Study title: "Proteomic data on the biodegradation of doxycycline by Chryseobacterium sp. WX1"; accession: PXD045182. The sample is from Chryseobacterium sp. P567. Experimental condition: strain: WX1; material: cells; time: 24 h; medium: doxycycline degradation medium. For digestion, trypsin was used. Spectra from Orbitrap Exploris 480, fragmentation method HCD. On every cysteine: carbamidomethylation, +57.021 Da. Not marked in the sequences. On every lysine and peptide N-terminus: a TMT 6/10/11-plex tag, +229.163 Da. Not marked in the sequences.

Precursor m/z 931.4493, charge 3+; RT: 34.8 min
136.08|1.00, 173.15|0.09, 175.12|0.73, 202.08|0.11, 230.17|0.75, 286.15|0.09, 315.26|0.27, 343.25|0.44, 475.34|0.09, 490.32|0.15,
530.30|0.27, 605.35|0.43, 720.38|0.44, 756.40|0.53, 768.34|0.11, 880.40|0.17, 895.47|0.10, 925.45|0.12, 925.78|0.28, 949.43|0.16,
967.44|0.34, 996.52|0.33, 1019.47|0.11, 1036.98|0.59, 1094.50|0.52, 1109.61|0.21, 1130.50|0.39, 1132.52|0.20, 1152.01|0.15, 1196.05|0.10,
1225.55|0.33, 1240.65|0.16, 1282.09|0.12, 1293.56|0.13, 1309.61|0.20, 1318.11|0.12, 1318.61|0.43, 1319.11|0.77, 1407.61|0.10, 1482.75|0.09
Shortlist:
1. LFDDCSYYNQMITRPEQVQR - near certain
Mods: only the fixed ones
Explained intensity: 82%
Bond coverage: 13 of 19
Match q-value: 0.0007
Source protein: Ubiquinone-dependent pyruvate dehydrogenase (EU348_13655, A0A411DP70)
Residues: 118-137
Precursor neutral mass: 2791.326 Da
Peaks accounted for:
immonium Y 136.08
y1 175.12
tag ion 230.17
y2-NH3 286.15
a1 315.26
b1 343.25
b2 490.32
y4 530.30
b3 605.35
b4 720.38
y6 756.40
b5 880.40
y7-NH3 895.47
prec-H2O+++ 925.45
prec-NH3+++ 925.78
b6-H2O 949.43
b6 967.44
y8-NH3 996.52
y16++ 1036.98
y17++ 1094.50
y9-NH3 1109.61
b7 1130.50
y18++ 1152.01
b17++ 1196.05
y19++ 1225.55
y10-NH3 1240.65
b8 1293.56
b19++ 1309.61
b9 1407.61
y12-NH3 1482.75